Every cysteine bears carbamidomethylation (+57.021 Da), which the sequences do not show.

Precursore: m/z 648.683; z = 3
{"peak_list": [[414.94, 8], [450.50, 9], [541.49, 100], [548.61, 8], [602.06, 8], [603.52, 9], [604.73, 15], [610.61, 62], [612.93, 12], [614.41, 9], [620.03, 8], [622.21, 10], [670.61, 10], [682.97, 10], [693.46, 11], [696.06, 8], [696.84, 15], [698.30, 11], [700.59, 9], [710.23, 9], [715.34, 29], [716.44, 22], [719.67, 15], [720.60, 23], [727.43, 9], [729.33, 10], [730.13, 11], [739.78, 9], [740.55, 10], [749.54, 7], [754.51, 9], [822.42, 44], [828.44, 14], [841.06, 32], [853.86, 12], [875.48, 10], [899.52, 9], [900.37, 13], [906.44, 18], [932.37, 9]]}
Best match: DWGKQFGLLAIGYKKYG
Probability correct: 0.90
Monoisotopic mass: 1943.0305 Da | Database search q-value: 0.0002 | Taxon: Schizosaccharomyces pombe
Explained peaks: 610.61 = y16+++ | 822.42 = y15++ | 715.34 = y6 | 828.44 = y7 | 853.86 = b15++ | 698.30 = y6-NH3 | 729.33 = y13++ | 899.52 = y8 | 932.37 = b8 | 450.50 = y8++ | 414.94 = y7++ | 548.61 = y15+++

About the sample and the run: The sample originates from Schizosaccharomyces pombe OY26. Experimental condition: strain: oy26; material: whole cell lysate; extract: in-gel digest with AspN. Proteins were proteolysed with Asp-N. How were the spectra acquired? On LTQ Orbitrap Elite, using CID. Expect fragment mass errors of up to 0.5 m/z.